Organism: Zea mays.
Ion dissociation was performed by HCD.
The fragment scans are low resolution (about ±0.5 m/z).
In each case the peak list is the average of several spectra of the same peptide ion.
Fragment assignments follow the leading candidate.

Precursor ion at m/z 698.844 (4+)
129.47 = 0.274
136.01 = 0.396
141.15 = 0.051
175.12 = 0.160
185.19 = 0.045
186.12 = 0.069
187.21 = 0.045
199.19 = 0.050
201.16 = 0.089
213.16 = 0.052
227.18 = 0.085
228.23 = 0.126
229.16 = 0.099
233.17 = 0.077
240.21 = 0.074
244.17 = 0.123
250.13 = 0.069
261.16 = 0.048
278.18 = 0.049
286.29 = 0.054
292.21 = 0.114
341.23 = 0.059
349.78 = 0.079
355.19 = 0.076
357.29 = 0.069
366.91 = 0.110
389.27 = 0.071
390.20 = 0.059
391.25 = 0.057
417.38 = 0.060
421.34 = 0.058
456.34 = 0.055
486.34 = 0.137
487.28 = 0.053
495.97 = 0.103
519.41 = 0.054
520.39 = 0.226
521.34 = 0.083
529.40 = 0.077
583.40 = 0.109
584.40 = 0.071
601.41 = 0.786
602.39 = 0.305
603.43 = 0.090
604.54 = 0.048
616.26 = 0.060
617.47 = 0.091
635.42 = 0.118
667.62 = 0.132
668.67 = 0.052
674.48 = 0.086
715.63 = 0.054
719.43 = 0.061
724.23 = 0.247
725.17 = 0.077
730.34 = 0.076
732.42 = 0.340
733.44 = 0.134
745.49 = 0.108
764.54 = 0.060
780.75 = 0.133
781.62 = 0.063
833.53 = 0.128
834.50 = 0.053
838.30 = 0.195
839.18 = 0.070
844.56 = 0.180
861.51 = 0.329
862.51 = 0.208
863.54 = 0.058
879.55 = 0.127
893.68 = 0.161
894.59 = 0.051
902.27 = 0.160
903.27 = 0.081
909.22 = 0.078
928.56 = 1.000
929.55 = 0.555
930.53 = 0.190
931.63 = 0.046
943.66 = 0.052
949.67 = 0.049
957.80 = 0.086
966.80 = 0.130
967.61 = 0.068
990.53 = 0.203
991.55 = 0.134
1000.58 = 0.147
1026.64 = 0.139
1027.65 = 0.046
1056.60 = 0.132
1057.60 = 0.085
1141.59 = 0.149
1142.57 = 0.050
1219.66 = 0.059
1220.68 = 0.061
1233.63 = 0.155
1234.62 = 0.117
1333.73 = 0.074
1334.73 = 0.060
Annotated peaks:
y8	928.56
b5	601.41
y8 M+1	929.55
imm Y	136.01
y6	732.42
b7	861.51
b5 M+1	602.39
y12^2	724.23
y4	520.39
b7 M+1	862.51
b8	990.53
y14^2	838.30
b7-NH3 or y21-H2O^3	844.56
y15^2	902.27
y1	175.12
b10	1233.63
b4	486.34
y6 M+1	733.44
b8 M+1	991.55
y13^2	780.75
y11^2	667.62
y9	1056.60
y16^2	966.80
a7	833.53
y5	635.42
b10 M+1	1234.62
y6^2	366.91
b5-H2O	583.40
b8^2	495.97
b10^2	617.47
b2-NH3	227.18
y9 M+1	1057.60
y4 M+1	521.34
b6^2	349.78
b12^2	730.34
y11	1333.73
y3	389.27
b3	357.29
y11 M+1	1334.73
y10	1219.66
b4 M+1	487.28
Peptide call: SRLEDPYEQDIINYKPVPDMVDR (99%)
Elemental formula: C122H190N32O41S | Monoisotopic mass: 2791.3487 Da | Order not fixed by the main ion series: S1-L3, P16-V17, V21-D22